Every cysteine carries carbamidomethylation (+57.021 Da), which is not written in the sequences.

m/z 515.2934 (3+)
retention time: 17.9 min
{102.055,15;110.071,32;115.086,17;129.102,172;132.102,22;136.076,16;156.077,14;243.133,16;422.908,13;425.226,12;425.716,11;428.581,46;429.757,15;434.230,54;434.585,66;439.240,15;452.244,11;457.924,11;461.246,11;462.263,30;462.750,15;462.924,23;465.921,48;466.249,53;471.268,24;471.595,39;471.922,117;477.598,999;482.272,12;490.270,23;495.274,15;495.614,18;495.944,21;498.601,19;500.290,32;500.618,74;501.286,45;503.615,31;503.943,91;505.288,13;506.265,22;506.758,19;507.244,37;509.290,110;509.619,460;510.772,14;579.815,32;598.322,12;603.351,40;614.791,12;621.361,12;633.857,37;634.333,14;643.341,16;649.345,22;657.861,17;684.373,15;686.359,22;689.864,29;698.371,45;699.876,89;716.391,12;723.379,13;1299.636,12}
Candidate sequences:
#1 KTREGNVRVSREL	probable
Modified residues: none
Chemical formula: C63H114N24O21
Calculated monoisotopic mass: 1542.8590 Da
Intensity explained: 29%
Bonds covered: 5 of 12
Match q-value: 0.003
Measured neutral mass: 1542.858 Da
Explained peaks:
immonium E 102.06
y(1) 132.10
y(2)-H2O 243.13
y(7)++ 429.76
b(8)-H2O++ 462.26
b(8)-NH3++ 462.75
b(8)++ 471.27
prec-H2O+++ 509.29
prec-NH3+++ 509.62
y(10)++ 579.82
y(5) 603.35
b(11)-NH3++ 633.86
y(11)++ 657.86
b(6) 686.36
b(12)-NH3++ 698.37
y(12)-NH3++ 699.88

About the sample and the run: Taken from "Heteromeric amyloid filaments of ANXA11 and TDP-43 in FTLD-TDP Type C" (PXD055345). Origin (species): Homo sapiens. The proteins underwent chymotrypsin digestion. Acquisition: HCD on Q Exactive Plus.